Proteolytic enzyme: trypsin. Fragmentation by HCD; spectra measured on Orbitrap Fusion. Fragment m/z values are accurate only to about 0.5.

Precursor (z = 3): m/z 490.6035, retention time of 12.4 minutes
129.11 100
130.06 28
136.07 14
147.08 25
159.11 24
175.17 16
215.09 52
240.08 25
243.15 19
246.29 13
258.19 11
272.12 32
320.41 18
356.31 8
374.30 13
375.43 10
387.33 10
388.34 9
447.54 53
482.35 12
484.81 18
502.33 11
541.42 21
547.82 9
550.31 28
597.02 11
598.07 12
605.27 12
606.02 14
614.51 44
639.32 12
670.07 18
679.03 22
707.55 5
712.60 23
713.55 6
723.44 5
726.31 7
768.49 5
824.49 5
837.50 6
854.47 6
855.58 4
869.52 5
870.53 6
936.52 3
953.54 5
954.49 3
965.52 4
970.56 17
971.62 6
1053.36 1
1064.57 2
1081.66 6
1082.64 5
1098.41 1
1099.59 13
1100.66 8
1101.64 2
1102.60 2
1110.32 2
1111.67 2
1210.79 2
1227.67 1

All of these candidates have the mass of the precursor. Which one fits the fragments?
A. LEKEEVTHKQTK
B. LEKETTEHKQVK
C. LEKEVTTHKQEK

Candidate B. Ion matches (b and y): 9 for A, 16 for B and 9 for C.

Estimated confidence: confident, 99%
What each peak is: 129.11: y1-H2O; 147.08: y1; 215.09: a2; 243.15: b2; 246.29: y2; 320.41: y5++; 356.31: y3-H2O; 374.30: y3; 482.35: b4-H2O; 502.33: y4; 541.42: y9-H2O++; 550.31: y9++; 614.51: y10++; 639.32: y5; 670.07: y11-H2O++; 679.03: y11++; 768.49: y6; 869.52: y7; 953.54: y8-NH3; 954.49: y8-NH3 iso1; 970.56: y8; 971.62: y8 iso1; 1081.66: y9-H2O; 1099.59: y9; 1100.66: y9 iso1; 1227.67: y10